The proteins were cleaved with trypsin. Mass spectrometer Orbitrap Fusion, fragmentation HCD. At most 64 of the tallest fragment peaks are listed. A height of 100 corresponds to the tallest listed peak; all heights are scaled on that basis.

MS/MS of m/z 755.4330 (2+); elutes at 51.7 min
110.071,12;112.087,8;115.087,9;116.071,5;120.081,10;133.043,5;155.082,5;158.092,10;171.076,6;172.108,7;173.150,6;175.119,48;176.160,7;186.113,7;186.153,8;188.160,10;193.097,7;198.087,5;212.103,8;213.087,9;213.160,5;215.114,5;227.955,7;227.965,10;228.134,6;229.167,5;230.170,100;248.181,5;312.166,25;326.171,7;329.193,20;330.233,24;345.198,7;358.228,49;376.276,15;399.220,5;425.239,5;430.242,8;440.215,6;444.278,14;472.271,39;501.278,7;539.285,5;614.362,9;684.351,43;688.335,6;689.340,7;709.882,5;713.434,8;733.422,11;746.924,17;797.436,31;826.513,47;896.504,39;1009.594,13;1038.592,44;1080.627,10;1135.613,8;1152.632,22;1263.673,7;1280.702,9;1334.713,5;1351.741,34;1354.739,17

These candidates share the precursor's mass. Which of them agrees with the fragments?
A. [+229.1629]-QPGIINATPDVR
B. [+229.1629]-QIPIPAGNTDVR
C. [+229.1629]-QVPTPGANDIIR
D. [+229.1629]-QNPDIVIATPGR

It is D, [+229.1629]-QNPDIVIATPGR.

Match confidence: high
Ion assignments: 112.087 imm(R-NH3); 155.082 int. PG; 158.092 y1-NH3; 175.119 y1; 212.103 int. NP; 213.087 int. PD; 213.160 int. IV; 215.114 y2-NH3; 230.170 cleaved tag; 312.166 y3-NH3; 326.171 int. PDI; 329.193 y3; 330.233 a1; 358.228 b1; 425.239 int. PDIV; 430.242 y4; 440.215 int. NPDI; 444.278 a2; 472.271 b2; 501.278 y5; 614.362 y6; 684.351 b4; 713.434 y7; 746.924 parent-NH3(2+); 797.436 b5; 826.513 y8; 896.504 b6; 1009.594 b7; 1038.592 y10; 1080.627 b8; 1135.613 y11-NH3; 1152.632 y11